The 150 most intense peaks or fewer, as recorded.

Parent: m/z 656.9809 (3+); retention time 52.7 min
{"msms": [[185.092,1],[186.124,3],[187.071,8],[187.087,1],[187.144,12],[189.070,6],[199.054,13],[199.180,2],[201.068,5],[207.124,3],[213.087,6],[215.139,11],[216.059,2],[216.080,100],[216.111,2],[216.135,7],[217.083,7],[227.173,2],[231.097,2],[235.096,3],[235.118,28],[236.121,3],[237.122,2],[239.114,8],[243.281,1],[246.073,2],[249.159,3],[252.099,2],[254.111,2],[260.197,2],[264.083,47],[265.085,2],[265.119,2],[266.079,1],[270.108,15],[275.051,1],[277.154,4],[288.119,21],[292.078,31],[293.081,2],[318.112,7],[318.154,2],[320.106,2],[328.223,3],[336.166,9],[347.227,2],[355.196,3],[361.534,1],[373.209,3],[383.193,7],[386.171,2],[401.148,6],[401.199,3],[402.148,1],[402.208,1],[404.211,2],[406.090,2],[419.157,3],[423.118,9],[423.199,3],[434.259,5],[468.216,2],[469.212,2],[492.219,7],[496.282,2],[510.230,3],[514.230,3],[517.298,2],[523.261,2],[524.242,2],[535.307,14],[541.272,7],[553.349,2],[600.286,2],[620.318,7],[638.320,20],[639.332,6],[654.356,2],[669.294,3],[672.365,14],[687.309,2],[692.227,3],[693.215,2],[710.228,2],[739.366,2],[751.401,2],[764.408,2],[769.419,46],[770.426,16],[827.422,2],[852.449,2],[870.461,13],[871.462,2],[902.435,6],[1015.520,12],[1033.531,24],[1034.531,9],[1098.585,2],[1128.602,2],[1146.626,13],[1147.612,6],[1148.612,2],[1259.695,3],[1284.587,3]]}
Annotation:
y2	260.20
y3	347.23
y4	434.26
y5	535.31
y6	672.37
y7	769.42
y8	870.46
y9	1033.53
y10	1146.63
y11	1259.70
b2	292.08
b3	423.12
b6	710.23
y5-H2O	517.30
y6-H2O	654.36
y7-H2O	751.40
y8-H2O	852.45
y9-H2O	1015.52
y10-H2O	1128.60
b6-H2O	692.23
a2	264.08
internal GET-H2O	270.11
internal GET	288.12
internal MGE	318.11
internal TPH-H2O	318.15
internal TLL	328.22
internal TPH	336.17
internal GETL	401.20
internal TSSK	404.21
internal MGET	419.16
internal PHTS	423.20
internal PHTSS	510.23
internal PHTSSK	638.32
a2 isotope	265.09
b2 isotope	293.08
y7 isotope	770.43
y8 isotope	871.46
y9 isotope	1034.53
Candidate: C[Carbamidomethyl]MMGETLLYTPHTSSKL (near certain)
Molecular formula: C84H137N21O27S3; Monoisotopic mass: 1967.9155 Da; Intensity explained: 51%; Bonds covered: 12 of 16; Neutral mass: 1967.921 Da; Order not shown by the fragments: C1-M2, G4-T6, K16-L17

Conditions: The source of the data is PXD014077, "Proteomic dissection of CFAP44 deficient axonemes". The material is from Leishmania mexicana MHOM/GT/2001/U1103. Sample details: strain: MHOM/GT/2001/U1103 Cas9 T7; material: flagellar skeletons (axonemes) of promastigotes; genotype: parental (Cas9 T7); extract: detergent- and salt-insoluble flagellar skeleton fraction. Proteolysis: trypsin. Instrument: Q Exactive, HCD.